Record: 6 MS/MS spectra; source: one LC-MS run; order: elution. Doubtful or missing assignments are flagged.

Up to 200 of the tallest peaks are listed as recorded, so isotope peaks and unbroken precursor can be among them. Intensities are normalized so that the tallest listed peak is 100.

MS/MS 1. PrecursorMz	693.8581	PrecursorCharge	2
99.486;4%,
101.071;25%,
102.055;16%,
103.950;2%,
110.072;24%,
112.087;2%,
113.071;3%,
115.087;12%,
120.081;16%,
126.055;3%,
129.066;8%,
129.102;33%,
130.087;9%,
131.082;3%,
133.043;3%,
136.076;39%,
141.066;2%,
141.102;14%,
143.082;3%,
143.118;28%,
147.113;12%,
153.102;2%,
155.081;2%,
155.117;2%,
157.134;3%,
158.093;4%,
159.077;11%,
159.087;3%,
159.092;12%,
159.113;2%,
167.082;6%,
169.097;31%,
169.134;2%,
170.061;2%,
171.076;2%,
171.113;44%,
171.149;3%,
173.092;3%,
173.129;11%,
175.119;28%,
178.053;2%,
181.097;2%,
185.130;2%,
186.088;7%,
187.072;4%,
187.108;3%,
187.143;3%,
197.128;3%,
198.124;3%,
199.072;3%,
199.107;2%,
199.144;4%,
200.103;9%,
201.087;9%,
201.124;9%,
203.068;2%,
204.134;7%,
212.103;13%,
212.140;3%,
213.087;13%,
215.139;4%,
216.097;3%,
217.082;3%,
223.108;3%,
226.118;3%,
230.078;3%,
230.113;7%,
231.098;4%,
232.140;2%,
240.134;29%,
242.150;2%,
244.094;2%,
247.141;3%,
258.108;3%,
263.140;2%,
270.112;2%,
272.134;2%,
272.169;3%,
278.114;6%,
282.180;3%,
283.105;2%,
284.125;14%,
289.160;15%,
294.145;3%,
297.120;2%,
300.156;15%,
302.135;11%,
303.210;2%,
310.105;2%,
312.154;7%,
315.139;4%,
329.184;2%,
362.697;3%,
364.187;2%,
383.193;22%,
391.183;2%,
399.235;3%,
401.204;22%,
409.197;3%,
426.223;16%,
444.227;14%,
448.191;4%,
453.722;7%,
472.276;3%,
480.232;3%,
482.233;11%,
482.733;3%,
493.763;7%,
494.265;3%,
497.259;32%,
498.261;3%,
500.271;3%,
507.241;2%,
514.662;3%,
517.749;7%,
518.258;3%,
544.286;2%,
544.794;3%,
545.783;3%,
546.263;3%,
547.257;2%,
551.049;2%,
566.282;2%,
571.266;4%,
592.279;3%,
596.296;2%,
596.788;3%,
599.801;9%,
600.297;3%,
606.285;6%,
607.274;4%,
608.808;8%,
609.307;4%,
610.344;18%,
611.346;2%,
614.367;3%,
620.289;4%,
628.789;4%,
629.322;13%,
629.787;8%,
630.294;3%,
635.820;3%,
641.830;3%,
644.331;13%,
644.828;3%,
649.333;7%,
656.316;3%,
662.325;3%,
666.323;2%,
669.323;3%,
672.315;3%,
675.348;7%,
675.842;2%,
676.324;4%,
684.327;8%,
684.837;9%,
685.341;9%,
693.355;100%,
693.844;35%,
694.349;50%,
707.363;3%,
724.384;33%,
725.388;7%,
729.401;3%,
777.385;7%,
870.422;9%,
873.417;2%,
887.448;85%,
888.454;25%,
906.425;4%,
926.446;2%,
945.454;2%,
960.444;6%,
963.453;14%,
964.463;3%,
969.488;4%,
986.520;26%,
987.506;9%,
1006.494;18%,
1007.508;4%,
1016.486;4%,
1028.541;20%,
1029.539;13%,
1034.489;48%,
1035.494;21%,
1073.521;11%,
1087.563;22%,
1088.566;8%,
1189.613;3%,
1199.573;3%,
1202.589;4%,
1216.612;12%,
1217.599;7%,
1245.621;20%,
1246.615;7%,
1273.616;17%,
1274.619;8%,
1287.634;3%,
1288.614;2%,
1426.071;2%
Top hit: VAETVYNIAH[Carbamidomethyl]GR - 55%
Measured neutral mass: 1385.702 Da
Peak identities: 175.119 y1, 232.140 y2, 426.223 y3, 497.259 y4, 610.344 y5, 724.384 y6, 362.697 y6 2+, 887.448 y7, 444.227 y7 2+, 986.520 y8, 493.763 y8 2+, 1087.563 y9, 544.286 y9 2+, 1216.612 y10, 608.808 y10 2+, 1287.634 y11, 644.331 y11 2+, 171.113 b2, 300.156 b3, 401.204 b4, 500.271 b5, 777.385 b7, 158.093 y1-NH3, 409.197 y3-NH3, 480.232 y4-NH3, 707.363 y6-NH3, 870.422 y7-NH3, 969.488 y8-NH3, 1199.573 y10-NH3, 599.801 y10-H2O 2+, 635.820 y11-NH3 2+, 153.102 b2-H2O, 383.193 b4-H2O, 143.118 a2, 472.276 a5, 685.341 p-NH3 2+, 157.134 internal IA-CO, 173.092 internal AE-CO, 173.129 internal TV-CO, 185.130 internal IA, 201.087 internal AE, 201.124 internal TV, 213.087 internal ET-H2O, 231.098 internal ET, 263.140 internal VY, 278.114 internal YN, 284.125 internal AET-H2O, 302.135 internal AET, 364.187 internal TVY, 102.055 E immonium, 110.072 H immonium, 112.087 R-NH3 immonium, 136.076 Y immonium, 494.265 y8 2+ M+1, 498.261 y4 M+1, 600.297 y10-H2O 2+ M+1, 609.307 y10 2+ M+1, 611.346 y5 M+1, 644.828 y11 2+ M+1, 725.388 y6 M+1, 888.454 y7 M+1, 1088.566 y9 M+1

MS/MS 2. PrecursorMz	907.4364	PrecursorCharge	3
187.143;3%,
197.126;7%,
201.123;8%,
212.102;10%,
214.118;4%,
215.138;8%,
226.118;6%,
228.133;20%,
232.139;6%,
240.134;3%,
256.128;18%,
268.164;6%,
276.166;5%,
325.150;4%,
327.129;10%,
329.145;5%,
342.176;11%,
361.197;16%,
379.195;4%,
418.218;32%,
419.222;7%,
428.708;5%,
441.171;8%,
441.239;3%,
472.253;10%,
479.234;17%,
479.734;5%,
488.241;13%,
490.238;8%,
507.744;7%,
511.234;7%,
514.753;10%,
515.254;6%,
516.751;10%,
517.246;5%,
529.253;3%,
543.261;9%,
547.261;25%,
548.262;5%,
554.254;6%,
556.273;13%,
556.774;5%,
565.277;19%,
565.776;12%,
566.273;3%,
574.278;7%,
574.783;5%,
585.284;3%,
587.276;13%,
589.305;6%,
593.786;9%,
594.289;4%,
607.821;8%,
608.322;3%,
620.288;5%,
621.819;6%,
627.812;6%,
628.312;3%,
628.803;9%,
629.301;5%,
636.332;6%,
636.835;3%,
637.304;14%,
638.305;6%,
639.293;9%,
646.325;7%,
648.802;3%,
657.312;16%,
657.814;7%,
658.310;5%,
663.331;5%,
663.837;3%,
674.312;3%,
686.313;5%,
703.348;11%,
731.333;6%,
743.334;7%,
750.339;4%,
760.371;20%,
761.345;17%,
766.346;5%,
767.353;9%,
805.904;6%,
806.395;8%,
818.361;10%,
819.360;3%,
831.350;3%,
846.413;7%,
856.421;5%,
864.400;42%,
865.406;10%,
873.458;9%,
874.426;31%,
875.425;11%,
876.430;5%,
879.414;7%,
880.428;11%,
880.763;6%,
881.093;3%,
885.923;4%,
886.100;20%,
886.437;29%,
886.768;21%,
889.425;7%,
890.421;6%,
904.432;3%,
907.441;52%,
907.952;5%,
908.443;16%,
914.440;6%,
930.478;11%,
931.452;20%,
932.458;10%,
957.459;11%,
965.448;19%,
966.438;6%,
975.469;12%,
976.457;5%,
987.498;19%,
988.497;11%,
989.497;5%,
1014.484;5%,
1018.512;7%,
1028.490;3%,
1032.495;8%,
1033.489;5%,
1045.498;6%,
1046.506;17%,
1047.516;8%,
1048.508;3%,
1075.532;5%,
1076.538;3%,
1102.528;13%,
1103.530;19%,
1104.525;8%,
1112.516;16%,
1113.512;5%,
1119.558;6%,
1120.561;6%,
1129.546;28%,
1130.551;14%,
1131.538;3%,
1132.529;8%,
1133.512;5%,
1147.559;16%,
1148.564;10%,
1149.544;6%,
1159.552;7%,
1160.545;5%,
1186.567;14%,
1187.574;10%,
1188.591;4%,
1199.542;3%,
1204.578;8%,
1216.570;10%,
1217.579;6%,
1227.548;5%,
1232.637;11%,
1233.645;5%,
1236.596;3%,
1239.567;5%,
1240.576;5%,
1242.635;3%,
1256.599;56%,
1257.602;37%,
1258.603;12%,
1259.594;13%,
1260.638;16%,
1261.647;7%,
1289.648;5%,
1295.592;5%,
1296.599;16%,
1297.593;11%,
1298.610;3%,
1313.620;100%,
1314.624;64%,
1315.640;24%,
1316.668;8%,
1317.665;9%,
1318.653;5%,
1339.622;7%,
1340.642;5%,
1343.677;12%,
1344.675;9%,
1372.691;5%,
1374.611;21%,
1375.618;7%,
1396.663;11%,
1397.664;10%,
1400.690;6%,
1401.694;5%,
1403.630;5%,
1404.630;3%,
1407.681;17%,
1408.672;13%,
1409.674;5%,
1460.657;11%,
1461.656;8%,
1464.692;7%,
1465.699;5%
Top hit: RLSDDSSLTATLM[Oxidation]PNDNLNVE[Carbamidomethyl]WR - 55%
Measured neutral mass: 2719.287 Da
Peak identities: 361.197 y2, 547.261 y3, 646.325 y4, 760.371 y5, 873.458 y6, 987.498 y7, 1102.528 y8, 1216.570 y9, 1313.620 y10, 657.312 y10 2+, 1460.657 y11, 472.253 b4, 587.276 b5, 674.312 b6, 761.345 b7, 874.426 b8, 975.469 b9, 488.241 b9 2+, 1046.506 b10, 1147.559 b11, 574.278 b11 2+, 1260.638 b12, 1407.681 b13, 529.253 y3-H2O, 543.261 y8-NH3 2+, 1199.542 y9-NH3, 1295.592 y10-H2O, 1296.599 y10-NH3, 648.802 y10-NH3 2+, 1396.663 y11-CH4SO, 864.400 y14-H2O 2+, 329.145 b6-NH3 2+, 743.334 b7-H2O, 856.421 b8-H2O, 428.708 b8-H2O 2+, 957.459 b9-H2O, 479.234 b9-H2O 2+, 1028.490 b10-H2O, 514.753 b10-H2O 2+, 1129.546 b11-H2O, 565.277 b11-H2O 2+, 1242.635 b12-H2O, 621.819 b12-H2O 2+, 1343.677 b13-CH4SO, 1018.512 a10, 1119.558 a11, 1232.637 a12, 886.100 p-CH4SO 3+, 187.143 internal LT-CO, 201.123 internal LS, 212.102 internal PN, 214.118 internal NV, 215.138 internal LT, 228.133 internal NL, 327.129 internal PND, 342.176 internal NLN, 441.171 internal PNDN, 554.254 internal PNDNL, 479.734 b9-H2O 2+ M+1, 515.254 b10-H2O 2+ M+1, 548.262 y3 M+1, 565.776 b11-H2O 2+ M+1, 566.273 b11-H2O 2+ M+2, 574.783 b11 2+ M+1, 657.814 y10 2+ M+1, 658.310 y10 2+ M+2, 875.425 b8 M+1, 876.430 b8 M+2, 886.437 p-CH4SO 3+ M+1, 886.768 p-CH4SO 3+ M+2, 988.497 y7 M+1, 989.497 y7 M+2, 1047.516 b10 M+1, 1120.561 a11 M+1, 1130.551 b11-H2O M+1, 1148.564 b11 M+1, 1217.579 y9 M+1, 1233.645 a12 M+1, 1261.647 b12 M+1, 1297.593 y10-NH3 M+1, 1314.624 y10 M+1, 1344.675 b13-CH4SO M+1, 1397.664 y11-CH4SO M+1, 1461.656 y11 M+1

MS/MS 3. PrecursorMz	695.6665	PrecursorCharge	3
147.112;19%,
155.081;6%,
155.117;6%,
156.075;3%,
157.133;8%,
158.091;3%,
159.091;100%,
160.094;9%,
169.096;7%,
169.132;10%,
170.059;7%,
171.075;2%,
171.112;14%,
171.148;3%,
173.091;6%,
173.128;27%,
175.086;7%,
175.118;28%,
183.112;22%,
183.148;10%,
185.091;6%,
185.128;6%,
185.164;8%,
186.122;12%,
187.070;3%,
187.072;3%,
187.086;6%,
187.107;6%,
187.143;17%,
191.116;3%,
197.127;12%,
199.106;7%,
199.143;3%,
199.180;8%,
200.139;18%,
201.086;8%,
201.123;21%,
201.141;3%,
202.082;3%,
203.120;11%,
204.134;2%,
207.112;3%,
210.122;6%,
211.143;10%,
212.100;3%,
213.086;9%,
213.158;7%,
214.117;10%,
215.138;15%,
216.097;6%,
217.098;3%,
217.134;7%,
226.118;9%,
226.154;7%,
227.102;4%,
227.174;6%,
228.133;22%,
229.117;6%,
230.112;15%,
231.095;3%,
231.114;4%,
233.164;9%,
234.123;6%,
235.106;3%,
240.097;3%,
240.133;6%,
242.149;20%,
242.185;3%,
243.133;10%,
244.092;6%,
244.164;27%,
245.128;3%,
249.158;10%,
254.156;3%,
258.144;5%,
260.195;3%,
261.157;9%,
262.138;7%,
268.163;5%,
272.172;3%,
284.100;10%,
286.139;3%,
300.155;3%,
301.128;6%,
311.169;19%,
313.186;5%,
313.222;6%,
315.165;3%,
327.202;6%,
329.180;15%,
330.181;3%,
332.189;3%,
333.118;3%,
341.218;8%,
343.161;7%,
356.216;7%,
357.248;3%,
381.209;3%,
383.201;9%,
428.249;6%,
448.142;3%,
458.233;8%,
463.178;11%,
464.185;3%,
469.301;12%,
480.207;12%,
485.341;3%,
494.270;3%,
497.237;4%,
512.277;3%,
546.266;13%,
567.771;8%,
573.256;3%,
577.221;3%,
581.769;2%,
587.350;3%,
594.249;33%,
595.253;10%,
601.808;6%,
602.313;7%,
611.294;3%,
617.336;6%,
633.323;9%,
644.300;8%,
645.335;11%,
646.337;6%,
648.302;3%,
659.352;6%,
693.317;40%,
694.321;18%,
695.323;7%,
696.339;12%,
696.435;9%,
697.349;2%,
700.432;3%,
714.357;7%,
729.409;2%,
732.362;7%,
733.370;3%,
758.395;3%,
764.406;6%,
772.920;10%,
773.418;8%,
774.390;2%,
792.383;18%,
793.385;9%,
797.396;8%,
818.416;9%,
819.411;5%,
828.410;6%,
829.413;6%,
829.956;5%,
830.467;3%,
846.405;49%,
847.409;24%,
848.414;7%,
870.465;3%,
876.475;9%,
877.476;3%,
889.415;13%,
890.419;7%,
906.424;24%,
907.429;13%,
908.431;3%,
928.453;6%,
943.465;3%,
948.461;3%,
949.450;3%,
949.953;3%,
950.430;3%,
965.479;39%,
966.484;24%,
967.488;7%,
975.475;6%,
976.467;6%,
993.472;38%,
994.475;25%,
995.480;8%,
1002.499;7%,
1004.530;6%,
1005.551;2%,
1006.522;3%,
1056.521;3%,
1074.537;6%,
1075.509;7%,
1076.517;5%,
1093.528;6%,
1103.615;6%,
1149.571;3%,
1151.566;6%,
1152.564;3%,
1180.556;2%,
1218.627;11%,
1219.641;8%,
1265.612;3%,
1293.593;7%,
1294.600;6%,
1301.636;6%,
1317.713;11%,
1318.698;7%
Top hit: RPEYVSNFWNVVNW[Dioxidation]DK - 90%
Chemical formula: C96H133N25O28
Measured neutral mass: 2083.978 Da
Residues the ladder does not order: R1-P2
Peak identities: 147.112 y1, 262.138 y2, 480.207 y3, 594.249 y4, 693.317 y5, 792.383 y6, 906.424 y7, 254.156 b2, 383.201 b3, 546.266 b4, 645.335 b5, 732.362 b6, 846.405 b7, 993.472 b8, 497.237 b8 2+, 1293.593 b10, 463.178 y3-NH3, 577.221 y4-NH3, 714.357 b6-H2O, 581.769 b9-NH3 2+, 617.336 a5, 965.479 a8, 313.186 internal NVV, 448.142 internal NW[Dioxidation]D, 159.091 W immonium, 160.094 W immonium M+1, 464.185 y3-NH3 M+1, 595.253 y4 M+1, 646.337 b5 M+1, 694.321 y5 M+1, 695.323 y5 M+2, 733.370 b6 M+1, 793.385 y6 M+1, 847.409 b7 M+1, 848.414 b7 M+2, 907.429 y7 M+1, 908.431 y7 M+2, 966.484 a8 M+1, 967.488 a8 M+2, 994.475 b8 M+1, 995.480 b8 M+2, 1294.600 b10 M+1

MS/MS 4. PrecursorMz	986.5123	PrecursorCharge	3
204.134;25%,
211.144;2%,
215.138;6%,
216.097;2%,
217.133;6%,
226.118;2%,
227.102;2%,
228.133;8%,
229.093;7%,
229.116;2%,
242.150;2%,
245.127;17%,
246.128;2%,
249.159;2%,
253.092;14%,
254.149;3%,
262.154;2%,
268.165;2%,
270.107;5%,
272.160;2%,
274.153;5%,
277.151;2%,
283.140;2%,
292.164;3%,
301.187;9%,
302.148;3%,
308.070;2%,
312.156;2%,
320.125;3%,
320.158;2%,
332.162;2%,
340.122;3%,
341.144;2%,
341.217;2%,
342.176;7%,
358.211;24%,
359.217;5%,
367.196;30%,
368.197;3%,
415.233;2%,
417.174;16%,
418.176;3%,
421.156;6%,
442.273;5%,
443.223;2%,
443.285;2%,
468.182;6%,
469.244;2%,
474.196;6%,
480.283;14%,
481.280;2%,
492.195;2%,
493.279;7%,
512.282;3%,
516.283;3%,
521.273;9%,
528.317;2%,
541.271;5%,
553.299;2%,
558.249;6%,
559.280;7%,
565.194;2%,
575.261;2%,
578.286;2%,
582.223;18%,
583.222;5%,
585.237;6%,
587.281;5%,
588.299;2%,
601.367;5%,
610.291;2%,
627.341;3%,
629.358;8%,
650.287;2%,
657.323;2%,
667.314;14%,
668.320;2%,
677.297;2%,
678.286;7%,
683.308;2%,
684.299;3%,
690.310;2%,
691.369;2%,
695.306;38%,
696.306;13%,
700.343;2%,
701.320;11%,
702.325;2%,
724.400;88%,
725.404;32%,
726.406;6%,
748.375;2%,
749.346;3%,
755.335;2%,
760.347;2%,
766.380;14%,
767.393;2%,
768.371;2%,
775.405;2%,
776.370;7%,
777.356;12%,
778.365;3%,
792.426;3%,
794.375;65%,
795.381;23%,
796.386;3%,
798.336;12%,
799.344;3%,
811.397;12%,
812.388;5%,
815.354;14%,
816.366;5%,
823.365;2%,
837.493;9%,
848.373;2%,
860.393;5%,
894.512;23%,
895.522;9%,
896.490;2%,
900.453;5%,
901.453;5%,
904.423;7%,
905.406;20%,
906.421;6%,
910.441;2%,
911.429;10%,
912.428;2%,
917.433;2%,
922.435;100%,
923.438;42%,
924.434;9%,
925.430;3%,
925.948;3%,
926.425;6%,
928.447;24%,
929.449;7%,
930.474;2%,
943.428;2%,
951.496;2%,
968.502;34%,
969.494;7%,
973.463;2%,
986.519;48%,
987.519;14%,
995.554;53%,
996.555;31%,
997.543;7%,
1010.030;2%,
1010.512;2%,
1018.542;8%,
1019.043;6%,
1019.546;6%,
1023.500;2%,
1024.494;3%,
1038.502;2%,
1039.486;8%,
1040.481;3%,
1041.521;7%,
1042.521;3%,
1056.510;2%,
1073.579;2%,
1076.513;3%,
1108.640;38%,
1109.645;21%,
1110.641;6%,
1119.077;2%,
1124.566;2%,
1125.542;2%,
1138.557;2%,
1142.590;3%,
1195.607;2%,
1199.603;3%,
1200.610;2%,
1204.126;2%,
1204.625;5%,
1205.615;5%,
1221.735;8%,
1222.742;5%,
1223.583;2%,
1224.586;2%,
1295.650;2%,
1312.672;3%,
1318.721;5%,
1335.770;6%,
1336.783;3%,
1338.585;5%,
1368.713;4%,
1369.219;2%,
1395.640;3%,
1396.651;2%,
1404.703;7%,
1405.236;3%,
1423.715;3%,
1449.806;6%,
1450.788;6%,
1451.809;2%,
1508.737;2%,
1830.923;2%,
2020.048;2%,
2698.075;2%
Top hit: no reliable match
Measured neutral mass: 2956.515 Da

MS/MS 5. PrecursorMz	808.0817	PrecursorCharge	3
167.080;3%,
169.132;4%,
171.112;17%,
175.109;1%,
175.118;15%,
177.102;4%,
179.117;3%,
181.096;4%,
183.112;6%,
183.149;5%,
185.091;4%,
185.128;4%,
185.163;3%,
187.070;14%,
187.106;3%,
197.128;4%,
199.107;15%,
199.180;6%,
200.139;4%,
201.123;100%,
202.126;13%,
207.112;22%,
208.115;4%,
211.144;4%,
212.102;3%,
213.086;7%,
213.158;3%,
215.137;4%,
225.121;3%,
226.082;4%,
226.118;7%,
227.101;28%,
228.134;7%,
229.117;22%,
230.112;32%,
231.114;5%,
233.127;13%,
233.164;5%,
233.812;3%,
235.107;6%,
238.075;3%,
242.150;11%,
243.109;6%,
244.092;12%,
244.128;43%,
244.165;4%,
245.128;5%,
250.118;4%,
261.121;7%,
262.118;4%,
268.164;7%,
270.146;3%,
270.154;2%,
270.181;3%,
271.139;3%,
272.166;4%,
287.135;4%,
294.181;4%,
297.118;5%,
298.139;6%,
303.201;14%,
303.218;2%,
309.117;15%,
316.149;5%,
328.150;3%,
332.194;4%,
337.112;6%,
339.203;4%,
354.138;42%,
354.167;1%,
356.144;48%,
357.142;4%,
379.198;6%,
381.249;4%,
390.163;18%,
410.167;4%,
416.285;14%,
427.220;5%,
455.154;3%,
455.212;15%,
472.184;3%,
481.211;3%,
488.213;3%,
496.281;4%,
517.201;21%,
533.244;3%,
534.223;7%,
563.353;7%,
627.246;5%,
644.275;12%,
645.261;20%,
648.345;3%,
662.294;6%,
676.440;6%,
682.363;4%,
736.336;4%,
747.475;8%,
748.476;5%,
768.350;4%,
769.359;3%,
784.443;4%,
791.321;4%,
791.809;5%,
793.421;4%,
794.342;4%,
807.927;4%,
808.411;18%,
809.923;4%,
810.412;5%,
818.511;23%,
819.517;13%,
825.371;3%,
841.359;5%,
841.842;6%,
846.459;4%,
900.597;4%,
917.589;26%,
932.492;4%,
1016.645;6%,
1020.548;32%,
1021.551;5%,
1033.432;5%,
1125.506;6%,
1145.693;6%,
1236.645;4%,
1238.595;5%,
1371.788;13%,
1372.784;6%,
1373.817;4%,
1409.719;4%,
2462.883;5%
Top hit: [Carbamidomethyl]-QGQYQPYEPEEVVAALFIGVK - 65%
Measured neutral mass: 2421.223 Da
Peak identities: 303.201 y3, 416.285 y4, 563.353 y5, 676.440 y6, 747.475 y7, 818.511 y8, 917.589 y9, 1016.645 y10, 1145.693 y11, 1371.788 y13, 243.109 b2, 534.223 b4, 662.294 b5, 226.082 b2-NH3, 354.138 b3-NH3, 517.201 b4-NH3, 644.275 b5-H2O, 645.261 b5-NH3, 1033.432 b8-H2O, 242.150 internal VAA, 270.181 internal VVA, 332.194 internal ALF, 356.144 internal EPE, 390.163 internal PYE, 455.212 internal PEEV, 748.476 y7 M+1, 819.517 y8 M+1, 1372.784 y13 M+1

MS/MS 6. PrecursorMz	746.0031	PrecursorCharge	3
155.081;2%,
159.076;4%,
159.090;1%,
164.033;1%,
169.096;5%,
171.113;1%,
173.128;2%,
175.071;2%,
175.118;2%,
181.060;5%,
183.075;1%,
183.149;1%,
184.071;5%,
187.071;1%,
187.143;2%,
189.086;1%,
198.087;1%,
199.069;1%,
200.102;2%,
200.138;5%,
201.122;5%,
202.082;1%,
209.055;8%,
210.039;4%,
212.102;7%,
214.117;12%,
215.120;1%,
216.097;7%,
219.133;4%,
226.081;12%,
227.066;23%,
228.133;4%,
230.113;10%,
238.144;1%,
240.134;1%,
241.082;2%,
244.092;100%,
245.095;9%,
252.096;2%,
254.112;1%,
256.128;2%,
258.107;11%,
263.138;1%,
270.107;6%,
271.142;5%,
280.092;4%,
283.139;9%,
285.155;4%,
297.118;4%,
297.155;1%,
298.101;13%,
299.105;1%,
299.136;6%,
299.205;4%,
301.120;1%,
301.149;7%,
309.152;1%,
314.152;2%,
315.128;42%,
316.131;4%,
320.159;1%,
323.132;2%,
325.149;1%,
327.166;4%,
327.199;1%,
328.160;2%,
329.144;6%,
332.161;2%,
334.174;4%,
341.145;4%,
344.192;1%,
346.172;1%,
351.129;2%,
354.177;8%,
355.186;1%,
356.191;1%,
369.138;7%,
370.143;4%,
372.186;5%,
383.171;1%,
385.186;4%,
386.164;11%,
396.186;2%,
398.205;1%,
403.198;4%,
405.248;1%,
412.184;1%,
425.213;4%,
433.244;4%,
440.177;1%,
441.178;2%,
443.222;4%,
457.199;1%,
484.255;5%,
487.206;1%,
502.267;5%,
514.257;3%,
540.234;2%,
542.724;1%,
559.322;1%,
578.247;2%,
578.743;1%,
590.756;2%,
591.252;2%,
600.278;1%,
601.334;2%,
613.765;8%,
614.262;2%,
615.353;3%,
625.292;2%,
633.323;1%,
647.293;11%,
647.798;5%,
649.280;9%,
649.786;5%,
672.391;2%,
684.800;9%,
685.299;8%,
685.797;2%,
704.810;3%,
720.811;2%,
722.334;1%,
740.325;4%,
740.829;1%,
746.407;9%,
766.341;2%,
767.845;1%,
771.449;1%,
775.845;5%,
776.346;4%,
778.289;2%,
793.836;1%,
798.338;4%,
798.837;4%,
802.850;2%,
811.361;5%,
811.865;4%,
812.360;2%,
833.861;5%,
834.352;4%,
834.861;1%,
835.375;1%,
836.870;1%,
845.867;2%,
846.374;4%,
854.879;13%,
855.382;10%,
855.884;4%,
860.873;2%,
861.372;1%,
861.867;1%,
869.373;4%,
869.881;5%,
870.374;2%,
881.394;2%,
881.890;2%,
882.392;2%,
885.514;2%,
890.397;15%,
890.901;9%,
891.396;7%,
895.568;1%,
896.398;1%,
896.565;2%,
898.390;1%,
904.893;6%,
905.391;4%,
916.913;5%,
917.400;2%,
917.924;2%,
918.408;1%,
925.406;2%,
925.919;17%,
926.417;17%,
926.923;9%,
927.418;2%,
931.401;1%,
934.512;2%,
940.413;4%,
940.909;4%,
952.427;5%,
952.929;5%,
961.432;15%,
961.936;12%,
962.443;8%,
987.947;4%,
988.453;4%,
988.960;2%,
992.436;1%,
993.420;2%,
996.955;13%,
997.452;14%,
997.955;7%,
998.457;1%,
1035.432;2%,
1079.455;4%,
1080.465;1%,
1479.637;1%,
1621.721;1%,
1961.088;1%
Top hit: DQAAAASAAADTISTLDAFTSSL with a calcium ion in place of two protons (+37.947 Da) (unlocalised) - 40%
Measured neutral mass: 2234.987 Da
Peak identities: 219.133 y2, 778.289 y7, 1079.455 y10, 1479.637 y14, 1621.721 y16, 244.092 b2, 315.128 b3, 386.164 b4, 457.199 b5, 201.122 y2-H2O, 226.081 b2-H2O, 227.066 b2-NH3, 297.118 b3-H2O, 298.101 b3-NH3, 369.138 b4-NH3, 440.177 b5-NH3, 811.361 b10-NH3, 216.097 a2, 740.325 p-NH3 3+, 212.102 internal AAS-H2O, 214.117 internal AAA, 230.113 internal AAS, 258.107 internal AAD, 285.155 internal AAAA, 301.149 internal AAAS, 320.159 internal AFT, 329.144 internal AAAD, 215.120 internal AAA M+1, 245.095 b2 M+1, 299.105 b3-NH3 M+1, 316.131 b3 M+1, 370.143 b4-NH3 M+1, 812.360 b10-NH3 M+1, 1080.465 y10 M+1

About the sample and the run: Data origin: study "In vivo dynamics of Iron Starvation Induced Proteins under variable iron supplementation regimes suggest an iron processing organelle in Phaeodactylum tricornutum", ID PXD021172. The sample is from Phaeodactylum tricornutum. Cells grown in Mf medium, then 3 days iron-deficient ± 1 µM Ga(III)-DFCH; sonication with digitonin, acetone precipitation, trypsin digestion, ZipTip desalting; nanoLC C18 50 cm, 2 h gradient, Q Exactive Plus, HCD Top20 DDA. Sample details: material: cells. The protease here was trypsin. The data come from Q Exactive Plus.